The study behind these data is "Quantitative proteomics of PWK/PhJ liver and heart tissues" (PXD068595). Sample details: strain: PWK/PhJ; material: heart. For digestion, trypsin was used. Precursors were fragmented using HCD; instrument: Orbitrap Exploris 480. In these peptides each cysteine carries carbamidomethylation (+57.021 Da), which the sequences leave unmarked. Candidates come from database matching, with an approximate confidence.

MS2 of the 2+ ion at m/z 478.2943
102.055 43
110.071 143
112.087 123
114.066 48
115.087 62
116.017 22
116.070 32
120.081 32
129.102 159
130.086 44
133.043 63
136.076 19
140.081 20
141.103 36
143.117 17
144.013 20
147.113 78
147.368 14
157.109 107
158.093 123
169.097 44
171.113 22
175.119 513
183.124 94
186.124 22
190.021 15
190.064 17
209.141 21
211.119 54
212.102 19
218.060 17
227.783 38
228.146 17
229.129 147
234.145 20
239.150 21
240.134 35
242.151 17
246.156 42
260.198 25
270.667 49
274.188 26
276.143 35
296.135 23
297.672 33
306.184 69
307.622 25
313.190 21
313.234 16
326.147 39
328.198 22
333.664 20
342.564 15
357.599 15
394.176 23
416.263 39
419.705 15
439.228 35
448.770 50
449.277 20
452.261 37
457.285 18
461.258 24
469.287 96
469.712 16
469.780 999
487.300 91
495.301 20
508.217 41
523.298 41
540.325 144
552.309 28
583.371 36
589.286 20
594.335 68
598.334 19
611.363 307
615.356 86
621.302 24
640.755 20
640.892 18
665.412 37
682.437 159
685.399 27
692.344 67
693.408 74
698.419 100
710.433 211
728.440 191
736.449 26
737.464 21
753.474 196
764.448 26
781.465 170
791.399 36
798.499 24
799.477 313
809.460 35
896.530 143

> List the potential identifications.
RALQAAVAR (confident, 99%)

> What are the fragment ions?
Imm-R-NH3 112.087; int AV-CO 143.117; y1-H2O 157.109; y1-NH3 158.093; int AV 171.113; y1 175.119; b2-NH3 211.119; b2 228.146; y2-NH3 229.129; int LQ 242.151; y2 246.156; b5^2+ 270.667; b6-NH3^2+ 297.672; b6^2+ 306.184; int ALQ 313.190; a3 313.234; y3-NH3 328.198; y4 416.263; b4-NH3 452.261; b4 469.287; precursor-NH3^2+ 469.780; y5 487.300; b5-NH3 523.298; b5 540.325; a6 583.371; b6-NH3 594.335; y6-NH3 598.334; b6 611.363; y6 615.356; a7 682.437; b7-NH3 693.408; b7 710.433; y7 728.440; a8 753.474; b8-NH3 764.448; b8 781.465; y8 799.477

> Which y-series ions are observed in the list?
y1, y2, y4, y5, y6, y7 and y8.

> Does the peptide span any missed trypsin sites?
Missed cleavage count: 1; located after R1.

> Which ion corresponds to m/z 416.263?
mz=416.263; ion=y4; description=the last 4 residues (AVAR), charge 1+